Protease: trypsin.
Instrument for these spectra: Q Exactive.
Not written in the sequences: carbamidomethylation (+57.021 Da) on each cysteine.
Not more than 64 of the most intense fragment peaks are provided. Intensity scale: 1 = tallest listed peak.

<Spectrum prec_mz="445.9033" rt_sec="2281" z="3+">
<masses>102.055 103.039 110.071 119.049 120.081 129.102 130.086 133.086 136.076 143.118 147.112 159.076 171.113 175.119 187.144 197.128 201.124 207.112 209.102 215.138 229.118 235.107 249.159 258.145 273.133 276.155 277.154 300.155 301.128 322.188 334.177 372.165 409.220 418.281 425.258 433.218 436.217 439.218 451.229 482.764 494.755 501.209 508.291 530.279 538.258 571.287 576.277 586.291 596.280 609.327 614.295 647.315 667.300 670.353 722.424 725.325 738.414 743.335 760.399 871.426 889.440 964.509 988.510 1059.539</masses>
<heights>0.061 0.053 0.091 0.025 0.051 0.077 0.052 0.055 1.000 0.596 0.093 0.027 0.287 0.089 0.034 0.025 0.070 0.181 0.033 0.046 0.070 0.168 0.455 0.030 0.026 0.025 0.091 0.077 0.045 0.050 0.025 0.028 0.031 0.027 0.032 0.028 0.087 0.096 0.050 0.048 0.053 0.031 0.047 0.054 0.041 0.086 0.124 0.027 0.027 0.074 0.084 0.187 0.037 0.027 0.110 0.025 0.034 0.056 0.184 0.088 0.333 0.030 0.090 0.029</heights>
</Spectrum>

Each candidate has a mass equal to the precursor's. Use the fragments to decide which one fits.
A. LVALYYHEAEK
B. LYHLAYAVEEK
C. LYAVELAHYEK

C, i.e. LYAVELAHYEK. How many b and y ions match? 2 for A, 5 for B and 12 for C.

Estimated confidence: 99%
Matched peaks:
  136.076 imm. Y
  143.118 int. AV-CO
  249.159 a2
  889.440 y7
  171.113 int. AV
  647.315 y5
  760.399 y6
  207.112 int. YA-CO
  235.107 int. YA
  576.277 y4
  439.218 y3
  147.112 y1
  277.154 b2
  110.071 imm. H
  988.510 y8
  871.426 y7-H2O
  436.217 y7-H2O++
  300.155 int. AVE
  129.102 y1-H2O
  229.118 int. VE
  201.124 int. VE-CO
  102.055 imm. E
  530.279 y9++
  494.755 y8++
  130.086 y1-NH3
  451.229 int. ELAH
  322.188 int. LAH
  301.128 int. HY
  209.102 int. AH
  501.209 int. AHYE
  258.145 y2-H2O
  1059.539 y9
  372.165 int. AHY
  586.291 b10-H2O++
  273.133 int. HY-CO
  334.177 int. YAV
  276.155 y2